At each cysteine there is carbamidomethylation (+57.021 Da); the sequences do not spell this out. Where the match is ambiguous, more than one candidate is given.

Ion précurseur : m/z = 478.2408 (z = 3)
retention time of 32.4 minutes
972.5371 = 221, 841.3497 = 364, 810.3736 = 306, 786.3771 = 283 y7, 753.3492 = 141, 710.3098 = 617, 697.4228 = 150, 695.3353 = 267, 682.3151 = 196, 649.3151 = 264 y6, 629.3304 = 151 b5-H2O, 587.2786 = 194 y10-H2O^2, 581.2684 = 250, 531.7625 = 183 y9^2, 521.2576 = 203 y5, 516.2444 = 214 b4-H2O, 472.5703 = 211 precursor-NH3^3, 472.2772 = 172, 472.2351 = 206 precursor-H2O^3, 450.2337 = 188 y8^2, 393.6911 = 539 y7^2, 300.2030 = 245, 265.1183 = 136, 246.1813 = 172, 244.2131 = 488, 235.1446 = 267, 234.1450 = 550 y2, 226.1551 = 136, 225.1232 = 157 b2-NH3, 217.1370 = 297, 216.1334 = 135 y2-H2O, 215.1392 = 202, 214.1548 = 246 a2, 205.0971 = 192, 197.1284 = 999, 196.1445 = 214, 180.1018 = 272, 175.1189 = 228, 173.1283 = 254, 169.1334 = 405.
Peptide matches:
* QIEYIHQSAESK [99%]
Modified residues: none | Calculated monoisotopic mass: 1431.6994 Da | Share of listed intensity explained: 34% | Source protein: Vacuolar ATP synthase subunit E, putative (EHI_182560, C4LV37) | Protein positions: 13-24 | Order not shown by the fragments: Q1-E3, S8-E10, S11-K12
Another precursor seems to contribute: FGATEYNR, 2+, precursor 479.23. Ions: 175.1189 [y1], 205.0971 [b2], 581.2684 [y4], 682.3151 [y5], 753.3492 [y6], 810.3736 [y7]

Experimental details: The analysed material came from Entamoeba histolytica HM-1:IMSS. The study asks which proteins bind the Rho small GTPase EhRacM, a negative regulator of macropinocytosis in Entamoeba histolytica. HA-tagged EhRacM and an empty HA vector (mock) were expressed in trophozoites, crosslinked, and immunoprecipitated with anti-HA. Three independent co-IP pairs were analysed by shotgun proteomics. Sample conditions: strain: HM-1:IMSS; material: trophozoites; genotype: empty vector (pEhEx-HA mock); treatment: DSP crosslinking; medium: BIS medium; extract: anti-HA co-immunoprecipitation eluate. Protein digestion was performed with trypsin. Spectra were acquired on Orbitrap Fusion Lumos.